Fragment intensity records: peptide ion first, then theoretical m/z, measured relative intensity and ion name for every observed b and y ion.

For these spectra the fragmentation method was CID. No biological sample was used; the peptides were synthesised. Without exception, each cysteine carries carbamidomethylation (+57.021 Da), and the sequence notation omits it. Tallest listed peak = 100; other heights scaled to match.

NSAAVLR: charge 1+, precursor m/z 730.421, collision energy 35
202.082	1	b2
273.119	59	b3
288.203	12	y2
344.156	100	b4
387.271	10	y3
443.225	59	b5
458.309	16	y4
529.346	25	y5
556.309	24	b6
616.378	23	y6

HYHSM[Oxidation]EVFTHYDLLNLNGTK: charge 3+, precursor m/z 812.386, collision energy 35
301.130	21	b2
401.153	6	b6²⁺
436.764	2	y8²⁺
438.188	1	b3
450.687	5	b7²⁺
524.221	7	b8²⁺
525.220	4	b4
532.309	5	y5
574.745	7	b9²⁺
643.275	16	b10²⁺
644.338	16	y11²⁺
646.352	14	y6
694.862	17	y12²⁺
724.806	21	b11²⁺
759.436	25	y7
768.396	19	y13²⁺
782.320	23	b12²⁺
801.298	23	b6
838.862	16	b13²⁺
872.520	15	y8
882.452	7	y15²⁺
895.404	19	b14²⁺
900.367	7	b7
952.425	4	b15²⁺
955.969	7	y16²⁺
987.547	36	y9
999.485	12	y17²⁺
1008.967	6	b16²⁺
1047.435	11	b8
1065.989	4	b17²⁺
1068.015	100	y18²⁺
1094.500	7	b18²⁺
1145.023	4	b19²⁺
1148.483	12	b9
1149.547	22	y19²⁺
1150.610	32	y10
1287.669	7	y11
1388.717	2	y12
1448.605	2	b11

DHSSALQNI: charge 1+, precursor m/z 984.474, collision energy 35
340.125	4	b3
374.203	4	y3
427.157	4	b4
487.287	8	y4
498.194	29	b5
558.325	1	y5
611.278	78	b6
645.357	8	y6
732.389	15	y7
739.337	100	b7
853.380	63	b8
869.448	23	y8

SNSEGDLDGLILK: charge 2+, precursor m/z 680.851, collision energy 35
202.082	9	b2
260.197	16	y2
289.114	6	b3
373.281	27	y3
418.157	9	b4
475.178	1	b5
486.365	5	y4
536.798	5	y10²⁺
543.386	30	y5
580.314	30	y11²⁺
590.205	9	b6
637.335	5	y12²⁺
658.413	44	y6
703.289	6	b7
771.497	32	y7
818.316	11	b8
875.338	2	b9
886.524	21	y8
943.546	100	y9
988.422	12	b10
1072.589	30	y10
1101.506	16	b11
1159.620	59	y11
1214.590	12	b12

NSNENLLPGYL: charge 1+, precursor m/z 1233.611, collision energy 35
445.168	2	b4
449.239	16	y4
559.211	1	b5
562.324	19	y5
672.295	6	b6
675.408	2	y6
785.379	100	b7
789.451	2	y7
882.432	4	b8
918.493	2	y8
939.453	4	b9
1032.536	2	y9
1102.516	52	b10

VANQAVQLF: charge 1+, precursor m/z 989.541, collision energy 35
407.229	1	y3
413.214	2	b4
484.251	4	b5
506.297	1	y4
577.334	1	y5
583.320	12	b6
705.393	1	y6
711.378	23	b7
824.462	100	b8